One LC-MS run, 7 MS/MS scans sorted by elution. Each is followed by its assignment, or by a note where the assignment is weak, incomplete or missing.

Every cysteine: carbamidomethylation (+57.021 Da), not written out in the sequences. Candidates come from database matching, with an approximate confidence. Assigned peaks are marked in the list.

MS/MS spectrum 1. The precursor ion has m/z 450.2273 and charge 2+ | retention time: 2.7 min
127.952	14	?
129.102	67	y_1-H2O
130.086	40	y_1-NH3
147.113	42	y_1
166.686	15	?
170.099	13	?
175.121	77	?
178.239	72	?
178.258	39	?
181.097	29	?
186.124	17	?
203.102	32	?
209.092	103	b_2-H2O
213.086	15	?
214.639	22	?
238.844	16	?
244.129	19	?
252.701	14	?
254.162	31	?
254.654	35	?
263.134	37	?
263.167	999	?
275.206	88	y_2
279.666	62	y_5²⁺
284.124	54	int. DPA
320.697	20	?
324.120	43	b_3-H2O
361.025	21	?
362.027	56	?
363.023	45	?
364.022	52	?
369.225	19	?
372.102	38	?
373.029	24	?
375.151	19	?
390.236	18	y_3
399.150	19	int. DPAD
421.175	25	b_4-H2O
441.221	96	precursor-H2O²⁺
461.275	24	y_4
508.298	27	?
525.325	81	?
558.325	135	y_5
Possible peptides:
- EPDPADKK: highly likely
Modifications: none | Formula: C38H62N10O15 | Bonds covered: 5 of 7 | From protein: UPF0342 protein Moth_0821 (Moth_0821, Q2RKA1) | Species: Moorella thermoacetica | Residues the ladder does not order: E1-D3

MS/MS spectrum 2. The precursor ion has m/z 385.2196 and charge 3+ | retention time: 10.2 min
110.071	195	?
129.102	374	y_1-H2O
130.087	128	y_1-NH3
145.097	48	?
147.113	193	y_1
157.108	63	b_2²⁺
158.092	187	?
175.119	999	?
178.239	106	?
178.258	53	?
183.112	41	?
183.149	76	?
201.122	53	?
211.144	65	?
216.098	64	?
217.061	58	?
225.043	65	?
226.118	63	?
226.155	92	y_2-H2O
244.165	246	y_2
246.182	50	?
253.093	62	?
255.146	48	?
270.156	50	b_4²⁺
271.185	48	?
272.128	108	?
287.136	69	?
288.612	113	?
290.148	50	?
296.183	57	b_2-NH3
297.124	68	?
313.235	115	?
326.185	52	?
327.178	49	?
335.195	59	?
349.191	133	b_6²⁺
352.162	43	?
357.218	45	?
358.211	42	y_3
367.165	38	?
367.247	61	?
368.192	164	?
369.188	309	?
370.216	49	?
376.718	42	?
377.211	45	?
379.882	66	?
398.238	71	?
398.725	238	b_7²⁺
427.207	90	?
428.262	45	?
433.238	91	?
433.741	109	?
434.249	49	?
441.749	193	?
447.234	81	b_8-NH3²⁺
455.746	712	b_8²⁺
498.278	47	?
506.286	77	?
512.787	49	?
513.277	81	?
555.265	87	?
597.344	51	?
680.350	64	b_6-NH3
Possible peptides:
- RRPEGTVNPK: highly likely
Modifications: none | Formula: C48H84N18O15 | Bonds covered: 6 of 9 | Residues the ladder does not order: P3-E4, G5-T6

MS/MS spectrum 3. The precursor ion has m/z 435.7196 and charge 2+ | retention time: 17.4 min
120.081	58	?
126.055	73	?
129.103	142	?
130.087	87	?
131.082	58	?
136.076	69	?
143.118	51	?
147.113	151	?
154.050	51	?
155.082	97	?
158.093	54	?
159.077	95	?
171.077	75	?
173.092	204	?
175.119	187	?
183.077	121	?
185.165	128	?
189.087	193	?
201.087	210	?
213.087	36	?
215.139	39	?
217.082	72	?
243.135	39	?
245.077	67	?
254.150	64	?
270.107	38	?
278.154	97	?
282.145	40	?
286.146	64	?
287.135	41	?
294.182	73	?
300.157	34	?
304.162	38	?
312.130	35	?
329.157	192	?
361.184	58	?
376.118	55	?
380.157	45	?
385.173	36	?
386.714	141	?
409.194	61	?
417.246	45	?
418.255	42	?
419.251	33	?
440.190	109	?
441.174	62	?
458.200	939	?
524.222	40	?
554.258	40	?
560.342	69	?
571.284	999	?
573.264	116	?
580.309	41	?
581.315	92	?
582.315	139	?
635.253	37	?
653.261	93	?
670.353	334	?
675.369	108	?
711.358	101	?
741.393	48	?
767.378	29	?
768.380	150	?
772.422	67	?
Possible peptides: none found

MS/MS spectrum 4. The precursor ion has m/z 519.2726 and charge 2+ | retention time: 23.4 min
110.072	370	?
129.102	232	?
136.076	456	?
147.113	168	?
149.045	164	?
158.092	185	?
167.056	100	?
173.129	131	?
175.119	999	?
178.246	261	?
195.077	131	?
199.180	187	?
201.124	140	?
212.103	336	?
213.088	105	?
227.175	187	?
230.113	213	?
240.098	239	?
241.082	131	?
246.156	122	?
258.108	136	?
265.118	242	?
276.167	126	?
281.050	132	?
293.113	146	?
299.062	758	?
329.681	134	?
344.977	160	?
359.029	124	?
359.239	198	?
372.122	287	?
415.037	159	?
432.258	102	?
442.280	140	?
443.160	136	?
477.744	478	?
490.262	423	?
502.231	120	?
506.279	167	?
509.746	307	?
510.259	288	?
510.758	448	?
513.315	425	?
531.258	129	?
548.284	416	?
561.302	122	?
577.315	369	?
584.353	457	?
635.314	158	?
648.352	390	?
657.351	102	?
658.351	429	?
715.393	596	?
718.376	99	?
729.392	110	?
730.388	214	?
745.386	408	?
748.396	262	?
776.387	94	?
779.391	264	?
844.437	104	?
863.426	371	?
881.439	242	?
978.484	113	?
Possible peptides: unidentified
A peptide near this m/z would explain some peaks: QEMAAM[+15.9949]LAR [z=2] - y_1 175.119, y_2 246.156, b_2 258.108, y_3 359.239, y_4 506.279, y_5 577.315, y_6 648.352, y_7 779.391

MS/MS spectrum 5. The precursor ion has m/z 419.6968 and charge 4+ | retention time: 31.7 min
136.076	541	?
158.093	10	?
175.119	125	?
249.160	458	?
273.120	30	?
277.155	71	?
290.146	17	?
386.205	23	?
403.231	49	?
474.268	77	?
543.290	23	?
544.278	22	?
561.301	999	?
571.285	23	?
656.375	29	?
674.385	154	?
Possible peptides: not identified

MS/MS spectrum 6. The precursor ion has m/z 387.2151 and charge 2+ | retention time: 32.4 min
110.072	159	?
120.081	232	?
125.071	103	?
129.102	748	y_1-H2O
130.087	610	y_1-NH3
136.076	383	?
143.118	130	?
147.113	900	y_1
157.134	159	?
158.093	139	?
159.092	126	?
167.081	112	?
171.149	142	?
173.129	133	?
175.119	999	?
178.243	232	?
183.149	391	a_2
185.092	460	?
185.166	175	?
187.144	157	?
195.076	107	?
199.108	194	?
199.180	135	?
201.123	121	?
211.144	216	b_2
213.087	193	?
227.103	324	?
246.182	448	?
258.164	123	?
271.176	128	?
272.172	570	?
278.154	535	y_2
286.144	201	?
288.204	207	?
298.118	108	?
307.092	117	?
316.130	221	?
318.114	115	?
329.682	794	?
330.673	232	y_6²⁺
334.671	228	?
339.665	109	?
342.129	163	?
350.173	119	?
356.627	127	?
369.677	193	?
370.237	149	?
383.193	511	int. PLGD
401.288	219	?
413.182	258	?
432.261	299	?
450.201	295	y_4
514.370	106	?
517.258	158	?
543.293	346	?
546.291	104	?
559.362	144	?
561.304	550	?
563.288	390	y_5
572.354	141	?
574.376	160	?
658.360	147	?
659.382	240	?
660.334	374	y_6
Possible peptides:
- LPLGDMK: more likely than not

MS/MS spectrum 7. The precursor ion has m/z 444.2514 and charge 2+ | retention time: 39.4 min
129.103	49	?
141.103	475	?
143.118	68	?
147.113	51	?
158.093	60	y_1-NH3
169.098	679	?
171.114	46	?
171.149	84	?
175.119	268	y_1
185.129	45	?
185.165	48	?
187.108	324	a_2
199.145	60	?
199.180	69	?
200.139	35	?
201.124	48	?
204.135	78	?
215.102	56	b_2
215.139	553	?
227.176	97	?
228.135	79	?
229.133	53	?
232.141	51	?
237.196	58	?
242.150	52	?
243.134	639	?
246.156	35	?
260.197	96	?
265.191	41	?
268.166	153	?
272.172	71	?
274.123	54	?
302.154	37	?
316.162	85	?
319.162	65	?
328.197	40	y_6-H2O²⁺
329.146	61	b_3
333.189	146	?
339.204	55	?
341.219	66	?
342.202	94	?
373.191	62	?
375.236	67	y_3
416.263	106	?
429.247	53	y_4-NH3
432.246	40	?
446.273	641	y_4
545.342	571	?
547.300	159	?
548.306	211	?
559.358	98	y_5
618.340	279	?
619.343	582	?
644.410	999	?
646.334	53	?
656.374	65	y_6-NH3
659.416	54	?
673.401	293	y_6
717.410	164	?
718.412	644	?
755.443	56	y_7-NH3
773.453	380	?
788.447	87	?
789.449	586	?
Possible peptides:
- DVNLAISR: highly likely
Modifications: none | Formula: C37H66N12O13 | Bonds covered: 5 of 7 | Residues the ladder does not order: D1-V2, I6-S7

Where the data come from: Sample organism: Moorella thermoacetica ATCC 39073. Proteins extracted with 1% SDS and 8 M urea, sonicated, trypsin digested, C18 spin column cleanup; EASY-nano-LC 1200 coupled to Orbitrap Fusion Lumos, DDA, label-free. Experimental condition: strain: ATCC 39073. Peptides were generated by digestion with trypsin. Fragmentation was carried out by HCD, with Orbitrap Fusion Lumos as the instrument.